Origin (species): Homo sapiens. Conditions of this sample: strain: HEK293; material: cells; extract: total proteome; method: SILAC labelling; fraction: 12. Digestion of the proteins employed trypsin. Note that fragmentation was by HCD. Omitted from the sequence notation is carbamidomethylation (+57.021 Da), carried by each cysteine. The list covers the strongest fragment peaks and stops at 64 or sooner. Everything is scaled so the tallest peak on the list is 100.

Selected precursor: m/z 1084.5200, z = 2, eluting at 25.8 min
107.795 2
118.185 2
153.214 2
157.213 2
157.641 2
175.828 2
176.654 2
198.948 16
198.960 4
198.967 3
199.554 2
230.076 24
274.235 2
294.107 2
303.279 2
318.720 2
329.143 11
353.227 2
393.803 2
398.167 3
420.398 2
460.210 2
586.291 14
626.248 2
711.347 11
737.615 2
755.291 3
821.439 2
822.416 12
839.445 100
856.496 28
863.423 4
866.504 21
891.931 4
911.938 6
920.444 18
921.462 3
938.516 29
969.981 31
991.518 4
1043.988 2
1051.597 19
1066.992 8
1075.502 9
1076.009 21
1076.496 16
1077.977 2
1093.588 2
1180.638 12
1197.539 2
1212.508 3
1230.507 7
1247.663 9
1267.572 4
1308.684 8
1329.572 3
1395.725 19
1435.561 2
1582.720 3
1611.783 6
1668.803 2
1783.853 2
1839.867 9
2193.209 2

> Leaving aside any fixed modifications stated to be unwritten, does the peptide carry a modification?
No, there is none to report.

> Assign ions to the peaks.
586.291 -> y6, 839.445 -> y8 +PR, 938.516 -> y9 +V, 1051.597 -> y10 +L, 1180.638 -> y11 +E, 1308.684 -> y12 +Q, 1395.725 -> y13 +S, 1611.783 -> y15 +SE, 1668.803 -> y16 +G, 863.423 -> y17(2+) +G, 891.931 -> y18(2+) +G, 1839.867 -> y19 +G, 920.444 -> y19(2+), 969.981 -> y20(2+) +V, 230.076 -> b2 +ND, 329.143 -> b3 +V, 1230.507 -> b13, 1329.572 -> b14 +V, 1582.720 -> b16 +PR, 822.416 -> y8-NH3, 911.938 -> y19-NH3(2+), 626.248 -> b8-H2O, 755.291 -> b9-H2O, 1212.508 -> b13-H2O, 1075.502 -> precursor-H2O(2+), 1076.009 -> precursor-NH3(2+), 353.227 -> internal-VPR

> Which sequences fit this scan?
NDVGGGGSESQELVPRPGGNNK
Est. probability: 99%

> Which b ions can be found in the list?
b2, b3, b13, b14 and b16.

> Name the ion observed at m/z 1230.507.
mz=1230.507; ion=b13; description=the first 13 residues (NDVGGGGSESQEL), charge 1+